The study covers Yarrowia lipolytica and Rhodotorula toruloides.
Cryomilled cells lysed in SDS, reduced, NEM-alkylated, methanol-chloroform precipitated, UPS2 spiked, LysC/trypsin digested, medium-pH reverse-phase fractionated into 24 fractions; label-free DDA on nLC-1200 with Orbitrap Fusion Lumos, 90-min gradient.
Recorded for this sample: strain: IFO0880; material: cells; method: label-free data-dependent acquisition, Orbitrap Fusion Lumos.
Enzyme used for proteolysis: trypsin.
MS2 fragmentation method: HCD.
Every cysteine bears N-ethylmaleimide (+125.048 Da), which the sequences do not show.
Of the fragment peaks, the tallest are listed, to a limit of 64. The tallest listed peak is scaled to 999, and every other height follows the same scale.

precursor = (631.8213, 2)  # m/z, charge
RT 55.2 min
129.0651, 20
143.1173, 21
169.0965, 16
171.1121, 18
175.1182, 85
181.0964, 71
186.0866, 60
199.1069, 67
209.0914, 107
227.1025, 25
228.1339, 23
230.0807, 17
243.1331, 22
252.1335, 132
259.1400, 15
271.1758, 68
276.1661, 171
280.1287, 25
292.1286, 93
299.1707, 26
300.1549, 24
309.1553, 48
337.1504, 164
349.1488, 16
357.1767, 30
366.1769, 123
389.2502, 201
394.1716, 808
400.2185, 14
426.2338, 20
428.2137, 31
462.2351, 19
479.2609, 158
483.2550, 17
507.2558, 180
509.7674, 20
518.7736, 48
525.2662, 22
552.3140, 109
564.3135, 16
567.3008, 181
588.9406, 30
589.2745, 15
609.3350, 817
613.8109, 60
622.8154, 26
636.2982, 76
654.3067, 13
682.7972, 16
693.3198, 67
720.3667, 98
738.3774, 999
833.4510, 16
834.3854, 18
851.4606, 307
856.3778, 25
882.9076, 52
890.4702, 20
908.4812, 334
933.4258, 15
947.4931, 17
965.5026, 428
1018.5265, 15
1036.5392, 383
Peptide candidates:
1. EPAGGLEGYLTR - very strong
Mods: none | Molecular formula: C55H87N15O19 | Precursor mass error: -1.8 ppm | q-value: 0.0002 | Observed mass: 1261.628 Da | Order not fixed by the main ion series: none
Assigned peaks:
129.0651, 20 "internal-AG"
143.1173, 21 "internal-GL-CO"
169.0965, 16 "internal-PA"
171.1121, 18 "internal-GL"
175.1182, 85 "y1"
181.0964, 71 "?"
186.0866, 60 "internal-AGG"
199.1069, 67 "a2"
209.0914, 107 "b2-H2O"
227.1025, 25 "b2"
228.1339, 23 "internal-GGL"
230.0807, 17 "?"
243.1331, 22 "internal-LE"
252.1335, 132 "?"
259.1400, 15 "y2-NH3"
271.1758, 68 "?"
276.1661, 171 "y2"
280.1287, 25 "b3-H2O"
292.1286, 93 "?"
299.1707, 26 "internal-AGGL"
300.1549, 24 "internal-GLE"
309.1553, 48 "?"
337.1504, 164 "b4-H2O"
349.1488, 16 "?"
357.1767, 30 "internal-GGLE"
366.1769, 123 "?"
389.2502, 201 "y3"
394.1716, 808 "b5-H2O"
400.2185, 14 "?"
426.2338, 20 "y7(2+)"
428.2137, 31 "?"
462.2351, 19 "?"
479.2609, 158 "?"
483.2550, 17 "y9(2+)"
507.2558, 180 "b6-H2O"
509.7674, 20 "y10-H2O(2+)"
518.7736, 48 "y10(2+)"
525.2662, 22 "b6"
552.3140, 109 "y4"
564.3135, 16 "?"
567.3008, 181 "y11(2+)"
588.9406, 30 "?"
589.2745, 15 "?"
609.3350, 817 "y5"
613.8109, 60 "?"
622.8154, 26 "p-H2O(2+)"
636.2982, 76 "b7-H2O"
654.3067, 13 "b7"
682.7972, 16 "?"
693.3198, 67 "b8-H2O"
720.3667, 98 "y6-H2O"
738.3774, 999 "y6"
833.4510, 16 "y7-H2O"
834.3854, 18 "?"
851.4606, 307 "y7"
856.3778, 25 "b9-H2O"
882.9076, 52 "?"
890.4702, 20 "y8-H2O"
908.4812, 334 "y8"
933.4258, 15 "?"
947.4931, 17 "y9-H2O"
965.5026, 428 "y9"
1018.5265, 15 "y10-H2O"
1036.5392, 383 "y10"